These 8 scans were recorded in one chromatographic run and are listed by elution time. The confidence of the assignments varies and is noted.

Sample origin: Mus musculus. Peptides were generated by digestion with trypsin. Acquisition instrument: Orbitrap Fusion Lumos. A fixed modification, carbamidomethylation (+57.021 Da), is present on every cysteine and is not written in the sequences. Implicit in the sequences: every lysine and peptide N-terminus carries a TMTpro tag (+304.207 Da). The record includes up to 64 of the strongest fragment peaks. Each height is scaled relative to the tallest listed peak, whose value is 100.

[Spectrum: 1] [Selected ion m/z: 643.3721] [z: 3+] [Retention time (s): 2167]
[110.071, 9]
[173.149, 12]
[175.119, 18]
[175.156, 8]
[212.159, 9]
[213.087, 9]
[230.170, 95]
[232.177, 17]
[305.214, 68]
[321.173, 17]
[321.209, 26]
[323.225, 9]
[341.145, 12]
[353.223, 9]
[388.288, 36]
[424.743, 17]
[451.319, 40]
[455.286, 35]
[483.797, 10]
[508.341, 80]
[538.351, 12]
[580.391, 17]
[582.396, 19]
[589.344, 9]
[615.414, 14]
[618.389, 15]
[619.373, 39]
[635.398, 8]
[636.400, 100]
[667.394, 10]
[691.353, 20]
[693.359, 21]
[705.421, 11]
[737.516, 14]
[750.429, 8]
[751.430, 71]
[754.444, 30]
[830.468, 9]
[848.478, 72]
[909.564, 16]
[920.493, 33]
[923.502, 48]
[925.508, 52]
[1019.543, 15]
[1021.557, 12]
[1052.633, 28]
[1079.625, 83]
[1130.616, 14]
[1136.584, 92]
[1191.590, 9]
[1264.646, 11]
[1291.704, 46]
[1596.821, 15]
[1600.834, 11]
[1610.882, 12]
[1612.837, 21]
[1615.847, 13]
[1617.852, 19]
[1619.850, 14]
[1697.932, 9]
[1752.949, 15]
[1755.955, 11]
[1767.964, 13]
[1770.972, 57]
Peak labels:
m/z 451.32: y1
m/z 508.34: y2
m/z 636.40: y3
m/z 751.43: y4
m/z 848.48: y5
m/z 424.74: y5++
m/z 1019.54: y7
m/z 1191.59: y9
m/z 737.52: b1
m/z 909.56: b3
m/z 455.29: b3++
m/z 483.80: b4++
m/z 589.34: b6++
m/z 618.39: y3-H2O
m/z 619.37: y3-NH3
m/z 341.15: int PN[Deamidated]Q
m/z 305.21: intact tag
Top hit: KGDGNPN[Deamidated]QGK (0.99)
Modified residues: deamidation on N7 | Intensity explained: 36% | Taxon: Mus musculus | Stretches of unproven order: G2-D3

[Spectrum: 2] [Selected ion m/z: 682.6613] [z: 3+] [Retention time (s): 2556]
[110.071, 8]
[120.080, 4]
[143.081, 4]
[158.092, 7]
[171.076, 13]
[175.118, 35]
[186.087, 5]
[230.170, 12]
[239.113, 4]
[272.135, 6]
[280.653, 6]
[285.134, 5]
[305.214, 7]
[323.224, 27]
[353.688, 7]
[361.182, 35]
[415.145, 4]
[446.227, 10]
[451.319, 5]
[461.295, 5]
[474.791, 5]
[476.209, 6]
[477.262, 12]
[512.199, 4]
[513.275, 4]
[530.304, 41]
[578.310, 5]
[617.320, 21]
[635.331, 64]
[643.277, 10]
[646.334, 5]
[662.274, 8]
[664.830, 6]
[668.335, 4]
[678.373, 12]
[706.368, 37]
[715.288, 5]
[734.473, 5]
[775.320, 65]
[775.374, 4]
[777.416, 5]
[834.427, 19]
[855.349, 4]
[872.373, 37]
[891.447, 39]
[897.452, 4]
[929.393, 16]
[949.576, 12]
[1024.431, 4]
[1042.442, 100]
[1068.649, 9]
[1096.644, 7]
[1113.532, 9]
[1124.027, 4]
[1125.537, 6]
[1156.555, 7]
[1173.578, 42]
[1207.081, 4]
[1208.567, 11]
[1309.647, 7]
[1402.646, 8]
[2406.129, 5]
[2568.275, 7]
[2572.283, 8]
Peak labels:
m/z 175.12: y1
m/z 361.18: y3
m/z 476.21: y4
m/z 662.27: y6
m/z 775.32: y7
m/z 872.37: y8
m/z 929.39: y9
m/z 1042.44: y10
m/z 477.26: b2
m/z 578.31: b3
m/z 635.33: b4
m/z 706.37: b5
m/z 834.43: b6
m/z 891.45: b7
m/z 158.09: y1-NH3
m/z 855.35: y8-NH3
m/z 1024.43: y10-H2O
m/z 617.32: b4-H2O
m/z 678.37: a5
m/z 143.08: int P[Oxidation]G-CO
m/z 171.08: int P[Oxidation]G
m/z 186.09: int QG
m/z 415.15: int P[Oxidation]GED
m/z 512.20: int PP[Oxidation]GED
m/z 305.21: intact tag
Top hit: GDTGAQGLP[Oxidation]GPP[Oxidation]GEDGER (0.75)

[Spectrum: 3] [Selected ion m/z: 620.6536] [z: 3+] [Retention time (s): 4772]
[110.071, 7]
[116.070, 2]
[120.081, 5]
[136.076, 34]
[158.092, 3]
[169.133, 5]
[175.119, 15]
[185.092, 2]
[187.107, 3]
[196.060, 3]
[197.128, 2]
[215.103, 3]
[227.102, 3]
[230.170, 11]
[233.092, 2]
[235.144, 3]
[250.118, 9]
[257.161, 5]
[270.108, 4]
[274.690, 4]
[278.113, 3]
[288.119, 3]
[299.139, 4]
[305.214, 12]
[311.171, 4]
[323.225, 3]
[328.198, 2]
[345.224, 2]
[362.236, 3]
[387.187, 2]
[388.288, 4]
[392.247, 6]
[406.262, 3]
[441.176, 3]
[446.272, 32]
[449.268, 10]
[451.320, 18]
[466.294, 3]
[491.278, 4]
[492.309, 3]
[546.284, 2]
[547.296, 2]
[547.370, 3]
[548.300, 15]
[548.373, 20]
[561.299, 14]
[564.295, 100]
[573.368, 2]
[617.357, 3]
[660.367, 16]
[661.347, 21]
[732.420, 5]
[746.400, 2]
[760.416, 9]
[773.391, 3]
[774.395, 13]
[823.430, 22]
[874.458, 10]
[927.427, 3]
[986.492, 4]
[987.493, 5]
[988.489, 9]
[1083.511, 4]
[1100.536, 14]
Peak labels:
m/z 175.12: y1
m/z 345.22: y3
m/z 446.27: y4
m/z 561.30: y5
m/z 660.37: y6
m/z 823.43: y7
m/z 986.49: y8
m/z 1100.54: y9
m/z 392.25: b1
m/z 449.27: b2
m/z 564.30: b3
m/z 661.35: b4
m/z 760.42: b5
m/z 874.46: b6
m/z 158.09: y1-NH3
m/z 257.16: y2-NH3
m/z 328.20: y3-NH3
m/z 1083.51: y9-NH3
m/z 546.28: b3-H2O
m/z 732.42: a5
m/z 169.13: int PV-CO
m/z 187.11: int VD-CO
m/z 197.13: int PV
m/z 215.10: int VD
m/z 250.12: int NY-CO
m/z 270.11: int GDP
m/z 278.11: int NY
m/z 288.12: int DTA
m/z 311.17: int PVN
m/z 387.19: int VDTA
m/z 441.18: int NYY
m/z 136.08: imm. Y
m/z 305.21: intact tag
m/z 987.49: y8 13C
Top hit: SGDPVNYYVDTAVR (0.99)
Modified residues: only the fixed ones | Intensity explained: 70% | Taxon: Mus musculus | Termini: one end was not made by the enzyme | Stretches of unproven order: A12-V13

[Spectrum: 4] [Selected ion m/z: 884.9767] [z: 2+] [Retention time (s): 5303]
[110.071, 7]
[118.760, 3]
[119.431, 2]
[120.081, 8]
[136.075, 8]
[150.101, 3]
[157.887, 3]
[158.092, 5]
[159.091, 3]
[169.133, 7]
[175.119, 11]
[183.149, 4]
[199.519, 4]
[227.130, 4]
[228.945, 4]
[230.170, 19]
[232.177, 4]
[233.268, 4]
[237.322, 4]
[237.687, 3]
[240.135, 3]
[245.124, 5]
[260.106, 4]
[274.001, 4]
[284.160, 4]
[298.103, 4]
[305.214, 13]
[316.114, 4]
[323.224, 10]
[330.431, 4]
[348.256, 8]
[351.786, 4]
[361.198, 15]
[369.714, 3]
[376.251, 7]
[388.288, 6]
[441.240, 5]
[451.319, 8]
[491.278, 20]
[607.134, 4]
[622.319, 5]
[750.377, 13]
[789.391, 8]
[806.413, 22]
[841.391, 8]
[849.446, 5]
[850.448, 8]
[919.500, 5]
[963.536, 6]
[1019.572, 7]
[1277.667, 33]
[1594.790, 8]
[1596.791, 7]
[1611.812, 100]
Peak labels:
m/z 175.12: y1
m/z 806.41: y8
m/z 919.50: y9
m/z 1277.67: y12
m/z 376.25: b1
m/z 491.28: b2
m/z 622.32: b3
m/z 750.38: b4
m/z 849.45: b5
m/z 158.09: y1-NH3
m/z 245.12: y2-NH3
m/z 789.39: y8-NH3
m/z 348.26: a1
m/z 284.16: int PVS
m/z 120.08: imm. F
m/z 305.21: intact tag
m/z 850.45: b5 13C
Top hit: ADMQVLPVSGGFSR via the M+1 peak (0.99)
Modified residues: only the fixed ones | Intensity explained: 38% | Taxon: Mus musculus | Stretches of unproven order: P7-S13

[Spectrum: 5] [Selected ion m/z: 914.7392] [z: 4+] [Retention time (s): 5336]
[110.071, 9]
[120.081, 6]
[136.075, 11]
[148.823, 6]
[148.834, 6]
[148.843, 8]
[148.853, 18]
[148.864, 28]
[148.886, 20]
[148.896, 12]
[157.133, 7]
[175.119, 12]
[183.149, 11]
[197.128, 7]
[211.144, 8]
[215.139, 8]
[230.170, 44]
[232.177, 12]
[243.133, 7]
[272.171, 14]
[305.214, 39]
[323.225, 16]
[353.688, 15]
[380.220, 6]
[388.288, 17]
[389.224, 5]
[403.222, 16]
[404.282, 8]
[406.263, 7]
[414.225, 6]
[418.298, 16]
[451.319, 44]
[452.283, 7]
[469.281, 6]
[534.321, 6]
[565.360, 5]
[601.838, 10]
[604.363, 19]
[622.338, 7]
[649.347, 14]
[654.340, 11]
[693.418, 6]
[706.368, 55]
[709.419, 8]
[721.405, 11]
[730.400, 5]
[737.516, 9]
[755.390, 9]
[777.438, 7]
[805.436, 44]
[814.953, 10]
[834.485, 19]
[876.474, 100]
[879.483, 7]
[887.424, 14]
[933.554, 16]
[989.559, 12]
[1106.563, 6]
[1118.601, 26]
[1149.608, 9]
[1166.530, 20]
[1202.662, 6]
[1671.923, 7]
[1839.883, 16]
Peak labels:
m/z 451.32: y1
m/z 565.36: y2
m/z 709.42: y4
m/z 1202.66: y9
m/z 601.84: y9++
m/z 406.26: b1
m/z 622.34: b3
m/z 721.41: b4
m/z 834.49: b5
m/z 933.55: b6
m/z 876.47: y14-H2O++
m/z 305.21: intact tag
Top hit: TSEVLVPSNGTANNVVQEPVNPPADISGNK (0.90)
Modified residues: only the fixed ones | Intensity explained: 28% | Taxon: Mus musculus | Stretches of unproven order: S2-E3, P7-N21, P22-I26, S27-G28
Likely co-fragmented peptide: TQDGVALEIQPLNSQEGLDSEDKEK, 4+, precursor 914.74. Ions: b2 534.32, b3 649.35, b4 706.37, b5 805.44, b7 989.56, b8 1118.60

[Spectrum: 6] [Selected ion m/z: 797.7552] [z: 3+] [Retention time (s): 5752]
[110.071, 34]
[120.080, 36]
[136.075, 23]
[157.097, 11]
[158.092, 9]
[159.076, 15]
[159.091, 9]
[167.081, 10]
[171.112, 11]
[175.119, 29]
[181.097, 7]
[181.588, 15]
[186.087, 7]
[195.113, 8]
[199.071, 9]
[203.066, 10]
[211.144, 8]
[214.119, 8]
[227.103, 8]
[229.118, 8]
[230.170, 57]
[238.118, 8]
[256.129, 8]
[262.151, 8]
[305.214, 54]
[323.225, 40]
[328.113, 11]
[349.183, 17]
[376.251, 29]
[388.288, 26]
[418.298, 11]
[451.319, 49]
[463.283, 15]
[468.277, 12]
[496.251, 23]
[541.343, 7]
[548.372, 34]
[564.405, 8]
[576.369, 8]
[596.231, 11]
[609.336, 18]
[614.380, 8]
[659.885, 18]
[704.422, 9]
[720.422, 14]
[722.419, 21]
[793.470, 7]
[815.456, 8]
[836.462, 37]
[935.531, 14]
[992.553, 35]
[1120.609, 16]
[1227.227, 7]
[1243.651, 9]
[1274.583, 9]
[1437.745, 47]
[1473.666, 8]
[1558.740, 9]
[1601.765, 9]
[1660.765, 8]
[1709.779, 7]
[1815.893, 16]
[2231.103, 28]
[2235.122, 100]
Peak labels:
m/z 451.32: y1
m/z 548.37: y2
m/z 793.47: y5
m/z 1243.65: y9
m/z 1558.74: y12
m/z 1815.89: y15
m/z 376.25: b1
m/z 463.28: b2
m/z 576.37: b3
m/z 720.42: b5
m/z 704.42: y4-H2O
m/z 305.21: intact tag
Top hit: ASLGSLEGEVEAEASSPK + a sodium ion in place of a proton (+21.982 Da) (site open) (0.90)
Taxon: Mus musculus

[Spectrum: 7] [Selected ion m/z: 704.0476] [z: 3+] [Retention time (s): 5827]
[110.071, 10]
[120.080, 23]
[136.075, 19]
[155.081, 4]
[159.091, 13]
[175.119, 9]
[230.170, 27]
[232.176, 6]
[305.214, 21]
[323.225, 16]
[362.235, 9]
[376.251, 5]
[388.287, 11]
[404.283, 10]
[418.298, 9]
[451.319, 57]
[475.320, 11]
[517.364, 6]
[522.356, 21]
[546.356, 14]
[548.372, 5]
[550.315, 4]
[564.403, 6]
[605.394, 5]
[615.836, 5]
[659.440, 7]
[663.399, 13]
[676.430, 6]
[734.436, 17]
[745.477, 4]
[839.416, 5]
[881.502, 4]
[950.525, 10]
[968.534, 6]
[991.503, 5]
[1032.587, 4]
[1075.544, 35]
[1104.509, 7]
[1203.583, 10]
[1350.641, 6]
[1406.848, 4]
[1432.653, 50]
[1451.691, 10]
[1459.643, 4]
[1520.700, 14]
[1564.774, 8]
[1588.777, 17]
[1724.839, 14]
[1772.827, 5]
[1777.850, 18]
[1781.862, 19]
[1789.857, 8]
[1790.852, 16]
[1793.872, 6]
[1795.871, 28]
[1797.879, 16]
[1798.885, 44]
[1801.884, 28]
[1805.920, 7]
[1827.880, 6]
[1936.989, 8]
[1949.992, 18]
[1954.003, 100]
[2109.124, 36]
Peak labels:
m/z 451.32: y1
m/z 522.36: y2
m/z 1104.51: y7
m/z 1203.58: y8
m/z 1350.64: y9
m/z 1451.69: y10
m/z 1564.77: y11
m/z 362.24: b1
m/z 475.32: b2
m/z 546.36: b3
m/z 659.44: b4
m/z 1588.78: b12
m/z 120.08: imm. F
m/z 305.21: intact tag
Top hit: GLAITFVSDENDAK plus a sodium ion in place of a proton (+21.982 Da), site not determined (0.90)
Taxon: Mus musculus

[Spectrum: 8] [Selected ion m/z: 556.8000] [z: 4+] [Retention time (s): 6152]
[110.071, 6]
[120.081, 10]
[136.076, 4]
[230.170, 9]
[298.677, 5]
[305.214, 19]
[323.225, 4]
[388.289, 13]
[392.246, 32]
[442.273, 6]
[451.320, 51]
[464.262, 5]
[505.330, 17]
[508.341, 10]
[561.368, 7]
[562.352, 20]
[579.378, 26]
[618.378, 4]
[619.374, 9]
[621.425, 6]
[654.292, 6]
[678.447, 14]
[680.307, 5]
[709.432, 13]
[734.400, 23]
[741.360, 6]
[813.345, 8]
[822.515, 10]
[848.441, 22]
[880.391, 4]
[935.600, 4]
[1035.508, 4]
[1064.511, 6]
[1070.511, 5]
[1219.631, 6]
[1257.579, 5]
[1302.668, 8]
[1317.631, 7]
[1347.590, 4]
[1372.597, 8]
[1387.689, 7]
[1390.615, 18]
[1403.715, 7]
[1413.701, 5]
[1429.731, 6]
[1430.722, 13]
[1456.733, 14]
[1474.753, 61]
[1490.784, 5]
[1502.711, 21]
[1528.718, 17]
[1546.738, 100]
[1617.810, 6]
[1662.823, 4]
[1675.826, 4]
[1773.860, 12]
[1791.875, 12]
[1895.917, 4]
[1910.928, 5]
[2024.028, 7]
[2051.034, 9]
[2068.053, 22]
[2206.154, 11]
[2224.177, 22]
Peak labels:
m/z 451.32: y1
m/z 579.38: y2
m/z 678.45: y3
m/z 1490.78: y10
m/z 392.25: b1
m/z 505.33: b2
m/z 619.37: b3
m/z 734.40: b4
m/z 848.44: b5
m/z 1546.74: b11
m/z 1773.86: b13
m/z 561.37: y2-H2O
m/z 562.35: y2-NH3
m/z 1528.72: b11-H2O
m/z 2224.18: precursor
m/z 120.08: imm. F
m/z 305.21: intact tag
Top hit: SINDNIAIFTDVQK + a calcium ion in place of two protons (+37.947 Da) (site open) (0.90)
Taxon: Mus musculus